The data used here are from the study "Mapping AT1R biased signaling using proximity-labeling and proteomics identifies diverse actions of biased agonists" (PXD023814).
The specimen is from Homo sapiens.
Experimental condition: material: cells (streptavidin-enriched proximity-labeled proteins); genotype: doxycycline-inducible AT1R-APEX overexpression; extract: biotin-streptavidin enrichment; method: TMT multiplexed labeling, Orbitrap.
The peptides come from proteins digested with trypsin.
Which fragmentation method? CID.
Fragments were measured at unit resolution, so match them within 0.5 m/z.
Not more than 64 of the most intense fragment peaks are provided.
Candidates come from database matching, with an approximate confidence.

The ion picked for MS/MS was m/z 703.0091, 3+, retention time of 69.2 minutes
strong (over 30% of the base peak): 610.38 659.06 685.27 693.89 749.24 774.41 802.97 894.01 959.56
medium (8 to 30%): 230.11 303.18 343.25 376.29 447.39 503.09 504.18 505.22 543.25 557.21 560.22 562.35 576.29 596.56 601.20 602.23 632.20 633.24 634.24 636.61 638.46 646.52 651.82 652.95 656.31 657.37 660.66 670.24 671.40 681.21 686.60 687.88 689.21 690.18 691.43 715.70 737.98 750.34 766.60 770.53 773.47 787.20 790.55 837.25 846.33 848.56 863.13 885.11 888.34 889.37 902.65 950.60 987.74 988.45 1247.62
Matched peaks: 303.18 y3 | 503.09 y5 | 543.25 y6-17 | 560.22 y6 | 601.20 b8-18^2 | 610.38 b8^2 | 651.82 b9-18^2 | 659.06 y7 | 660.66 b9^2 | 774.41 b11^2 | 787.20 y8 | 802.97 b12^2 | 846.33 b13^2 | 863.13 b5 | 888.34 y9 | 889.37 y9 iso1 | 894.01 b14-18^2 | 950.60 b15-18^2 | 959.56 b15^2
First choice: (tmt)-EDEMEENLTQVGSILGN
Assignment confidence: fairly high
Other possibilities: none
Molecular formula: C84[13C]4H144N21[15N]O35S
Matched intensity: 44%
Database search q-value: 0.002
Species: Homo sapiens
Cleavage: one end was not made by the enzyme
Residues whose order the peaks leave open: E1-E5, E6-L8, G16-N17